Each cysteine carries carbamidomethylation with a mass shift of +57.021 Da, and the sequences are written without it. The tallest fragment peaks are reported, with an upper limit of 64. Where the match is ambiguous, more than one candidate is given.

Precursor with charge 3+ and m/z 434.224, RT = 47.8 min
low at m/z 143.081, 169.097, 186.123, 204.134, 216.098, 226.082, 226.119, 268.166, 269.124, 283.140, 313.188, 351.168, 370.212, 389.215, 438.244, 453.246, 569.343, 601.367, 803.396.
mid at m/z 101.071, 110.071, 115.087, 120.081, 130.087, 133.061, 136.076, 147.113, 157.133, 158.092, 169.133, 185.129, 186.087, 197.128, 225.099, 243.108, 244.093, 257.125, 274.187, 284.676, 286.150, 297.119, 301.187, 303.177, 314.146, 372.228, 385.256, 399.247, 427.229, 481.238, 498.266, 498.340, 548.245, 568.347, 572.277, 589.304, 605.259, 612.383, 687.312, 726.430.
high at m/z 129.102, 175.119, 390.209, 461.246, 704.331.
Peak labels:
* 175.119 = y1
* 303.177 = y2
* 390.209 = y3
* 461.246 = y4
* 589.304 = y5
* 704.331 = y6
* 803.396 = y7
* 185.129 = b2
* 313.188 = b3
* 427.229 = b4
* 498.266 = b5
* 158.092 = y1-NH3
* 286.150 = y2-NH3
* 572.277 = y5-NH3
* 687.312 = y6-NH3
* 481.238 = b5-NH3
* 157.133 = a2
* 314.146 = QNA internal
* 101.071 = imm Q
Best hit: ALQNAVDQASQR
Posterior probability: 0.99
Formula: C52H89N19O20 | From protein: Tropomyosin (DPMN_114642, A0A9D4QRY0) | Observed mass: 1299.650 Da

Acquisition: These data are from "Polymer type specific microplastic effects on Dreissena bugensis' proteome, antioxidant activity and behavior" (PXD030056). Sample organism: Dreissena rostriformis bugensis. Peptides were produced with trypsin as the protease. Instrument: Q Exactive HF-X.